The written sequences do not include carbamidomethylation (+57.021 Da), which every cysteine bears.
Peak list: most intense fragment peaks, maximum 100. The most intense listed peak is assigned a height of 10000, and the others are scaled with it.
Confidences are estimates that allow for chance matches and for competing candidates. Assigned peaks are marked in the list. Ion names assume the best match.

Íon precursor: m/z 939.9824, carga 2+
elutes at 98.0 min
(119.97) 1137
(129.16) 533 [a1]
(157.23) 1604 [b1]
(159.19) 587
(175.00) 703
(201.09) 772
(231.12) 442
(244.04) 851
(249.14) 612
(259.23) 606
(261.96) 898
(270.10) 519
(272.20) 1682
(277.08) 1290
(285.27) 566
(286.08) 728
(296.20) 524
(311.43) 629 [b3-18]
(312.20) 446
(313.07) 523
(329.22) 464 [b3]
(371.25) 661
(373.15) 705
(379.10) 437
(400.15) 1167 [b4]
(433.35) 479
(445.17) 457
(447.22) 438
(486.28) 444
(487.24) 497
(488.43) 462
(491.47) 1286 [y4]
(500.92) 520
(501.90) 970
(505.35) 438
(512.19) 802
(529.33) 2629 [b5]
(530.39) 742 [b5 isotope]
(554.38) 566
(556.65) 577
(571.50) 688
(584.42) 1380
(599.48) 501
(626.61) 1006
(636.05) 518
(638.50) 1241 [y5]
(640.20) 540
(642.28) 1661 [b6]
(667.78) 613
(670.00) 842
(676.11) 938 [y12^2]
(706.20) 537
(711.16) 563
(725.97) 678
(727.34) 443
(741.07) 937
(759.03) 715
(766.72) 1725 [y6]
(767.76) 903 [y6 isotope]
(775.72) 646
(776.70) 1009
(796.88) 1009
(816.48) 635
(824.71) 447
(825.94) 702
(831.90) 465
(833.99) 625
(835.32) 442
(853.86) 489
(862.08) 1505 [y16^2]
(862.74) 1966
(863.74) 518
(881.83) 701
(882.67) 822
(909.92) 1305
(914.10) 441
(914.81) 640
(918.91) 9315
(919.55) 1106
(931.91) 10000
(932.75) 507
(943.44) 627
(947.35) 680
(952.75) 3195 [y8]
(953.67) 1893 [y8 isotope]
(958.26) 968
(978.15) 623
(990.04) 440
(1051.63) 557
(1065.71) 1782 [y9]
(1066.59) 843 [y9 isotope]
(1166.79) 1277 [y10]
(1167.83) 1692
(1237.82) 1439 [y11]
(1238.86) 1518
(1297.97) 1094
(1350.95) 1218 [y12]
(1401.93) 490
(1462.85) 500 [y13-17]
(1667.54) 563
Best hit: [Carbamyl]-LGDAELATLADKFTQSR 0.90
Formula: C80H131N23O29
Precursor mass error: +1.0 ppm
Bond coverage: 11 of 16
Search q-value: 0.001
Precursor neutral mass: 1877.950 Da

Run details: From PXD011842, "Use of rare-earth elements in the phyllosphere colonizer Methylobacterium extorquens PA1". This sample is of Methylorubrum extorquens PA1 origin. Recorded for this sample: strain: PA1; material: bacterial cells. Proteins were digested with trypsin. The mass spectrometer used was Orbitrap Fusion, with HCD as the fragmentation method. Fragment masses are of low resolution, good to about 0.5 m/z.